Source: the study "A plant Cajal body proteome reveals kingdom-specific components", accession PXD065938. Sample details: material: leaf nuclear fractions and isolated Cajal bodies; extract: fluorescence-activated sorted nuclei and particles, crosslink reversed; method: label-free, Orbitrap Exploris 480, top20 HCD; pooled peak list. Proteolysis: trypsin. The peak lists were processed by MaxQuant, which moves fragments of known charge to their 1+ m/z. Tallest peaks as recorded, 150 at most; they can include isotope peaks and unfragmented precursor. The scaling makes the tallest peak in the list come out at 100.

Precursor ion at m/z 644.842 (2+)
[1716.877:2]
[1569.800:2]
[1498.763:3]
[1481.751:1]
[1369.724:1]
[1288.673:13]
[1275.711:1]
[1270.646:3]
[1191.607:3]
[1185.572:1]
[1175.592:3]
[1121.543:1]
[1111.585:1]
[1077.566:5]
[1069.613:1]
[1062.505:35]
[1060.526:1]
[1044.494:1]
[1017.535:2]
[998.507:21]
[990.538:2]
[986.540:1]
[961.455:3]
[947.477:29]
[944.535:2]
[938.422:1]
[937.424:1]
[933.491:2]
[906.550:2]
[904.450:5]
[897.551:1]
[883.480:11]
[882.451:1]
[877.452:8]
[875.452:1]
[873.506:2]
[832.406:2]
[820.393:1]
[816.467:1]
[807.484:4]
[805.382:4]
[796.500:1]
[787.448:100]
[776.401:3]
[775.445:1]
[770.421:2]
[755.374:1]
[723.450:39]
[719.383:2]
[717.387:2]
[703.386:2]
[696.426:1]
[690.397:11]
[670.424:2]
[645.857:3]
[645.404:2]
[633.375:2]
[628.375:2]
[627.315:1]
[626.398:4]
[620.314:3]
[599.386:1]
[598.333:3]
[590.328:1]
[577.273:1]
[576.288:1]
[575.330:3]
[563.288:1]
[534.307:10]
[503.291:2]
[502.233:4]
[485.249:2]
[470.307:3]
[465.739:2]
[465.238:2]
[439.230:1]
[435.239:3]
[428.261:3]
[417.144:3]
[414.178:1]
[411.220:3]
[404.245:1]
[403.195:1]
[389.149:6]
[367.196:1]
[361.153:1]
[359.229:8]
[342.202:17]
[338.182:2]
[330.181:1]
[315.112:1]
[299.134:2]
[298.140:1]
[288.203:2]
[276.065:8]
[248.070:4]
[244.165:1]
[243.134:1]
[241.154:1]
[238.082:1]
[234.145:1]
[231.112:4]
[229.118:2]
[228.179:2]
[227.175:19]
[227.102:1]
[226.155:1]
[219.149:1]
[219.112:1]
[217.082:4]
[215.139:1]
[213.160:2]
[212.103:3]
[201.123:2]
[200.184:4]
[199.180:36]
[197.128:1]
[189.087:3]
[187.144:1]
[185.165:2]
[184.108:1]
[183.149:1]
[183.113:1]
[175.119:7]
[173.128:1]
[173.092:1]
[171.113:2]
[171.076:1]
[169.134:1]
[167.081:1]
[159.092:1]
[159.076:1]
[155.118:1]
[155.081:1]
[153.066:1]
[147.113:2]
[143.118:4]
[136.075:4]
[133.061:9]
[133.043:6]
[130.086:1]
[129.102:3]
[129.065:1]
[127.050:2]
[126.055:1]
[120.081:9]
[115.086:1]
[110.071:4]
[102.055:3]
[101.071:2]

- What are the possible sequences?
  1. LLDC[+57.0215]PGVVM[+15.9949]LR: confident

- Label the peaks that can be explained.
  - 175.119: y1
- 288.203: y2
- 435.239: y3
- 534.307: y4
- 633.375: y5
- 690.397: y6
- 787.448: y7
- 947.477: y8
- 1062.505: y9
- 1175.592: y10
- 227.175: b2
- 342.202: b3
- 502.233: b4
- 755.374: b7
- 470.307: y4-CH4SO
- 626.398: y6-CH4SO
- 723.450: y7-CH4SO
- 770.421: y7-NH3
- 883.480: y8-CH4SO
- 998.507: y9-CH4SO
- 1044.494: y9-H2O
- 1111.585: y10-CH4SO
- 199.180: a2
- 1288.673: precursor
- 155.081: int(PG)
- 201.123: int(LD-CO)
- 229.118: int(LD)
- 248.070: int(DC[+57.0215]-CO)
- 276.065: int(DC[+57.0215])
- 315.112: int(C[+57.0215]PG)
- 389.149: int(LDC[+57.0215])
- 414.178: int(C[+57.0215]PGV)
- 133.043: immonium C(cam)
- 200.184: a2 isotope
- 228.179: b2 isotope

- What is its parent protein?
  Guanine nucleotide-binding protein-like 3 homolog (LOC104236425, A0A1U7XNX2, Nicotiana sylvestris), residues 319 to 329; the same sequence is also encoded elsewhere (other genes: 1).